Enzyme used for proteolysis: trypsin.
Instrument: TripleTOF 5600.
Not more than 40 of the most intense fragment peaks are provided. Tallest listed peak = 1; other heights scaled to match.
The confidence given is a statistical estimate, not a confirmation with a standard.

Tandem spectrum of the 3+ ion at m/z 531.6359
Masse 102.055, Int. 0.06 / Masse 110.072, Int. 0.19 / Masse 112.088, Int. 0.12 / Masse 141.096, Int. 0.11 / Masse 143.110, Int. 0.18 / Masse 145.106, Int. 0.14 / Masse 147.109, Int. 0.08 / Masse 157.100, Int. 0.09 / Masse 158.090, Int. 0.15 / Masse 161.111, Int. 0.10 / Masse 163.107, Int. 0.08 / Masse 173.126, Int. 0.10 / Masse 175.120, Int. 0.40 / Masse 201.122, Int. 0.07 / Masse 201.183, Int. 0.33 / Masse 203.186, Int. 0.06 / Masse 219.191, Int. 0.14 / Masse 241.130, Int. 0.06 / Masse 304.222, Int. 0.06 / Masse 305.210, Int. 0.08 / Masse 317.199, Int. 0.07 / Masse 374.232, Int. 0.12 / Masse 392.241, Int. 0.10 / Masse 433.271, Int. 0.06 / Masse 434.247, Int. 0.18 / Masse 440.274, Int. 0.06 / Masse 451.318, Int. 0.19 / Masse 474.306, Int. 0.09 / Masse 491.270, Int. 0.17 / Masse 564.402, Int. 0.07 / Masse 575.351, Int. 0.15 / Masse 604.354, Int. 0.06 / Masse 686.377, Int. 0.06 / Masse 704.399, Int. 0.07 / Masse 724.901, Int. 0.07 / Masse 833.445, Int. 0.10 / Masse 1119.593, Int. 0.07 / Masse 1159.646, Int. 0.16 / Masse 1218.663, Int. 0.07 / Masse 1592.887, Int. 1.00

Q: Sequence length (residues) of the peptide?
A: Length: 11 residues.

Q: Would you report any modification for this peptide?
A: Yes. Modification(s): an iTRAQ 8-plex tag on the N-terminus.

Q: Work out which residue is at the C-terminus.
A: The residue is arginine (R).

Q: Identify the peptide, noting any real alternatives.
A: [iTRAQ8plex]-EGIREETVSLR
Chance of being right: 0.99

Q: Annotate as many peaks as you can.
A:
* 175.12 = y1
* 474.31 = y4
* 575.35 = y5
* 704.40 = y6
* 833.45 = y7
* 1159.65 = y10
* 434.25 = b1
* 491.27 = b2
* 604.35 = b3
* 1119.59 = b7
* 1218.66 = b8
* 158.09 = y1-NH3
* 686.38 = y6-H2O
* 1592.89 = p
* 102.06 = imm(E)
* 112.09 = imm(R-NH3)
* 305.21 = whole tag

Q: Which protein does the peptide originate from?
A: Proteasome subunit beta type-1 (PSMB1, P20618), residues 229 to 239.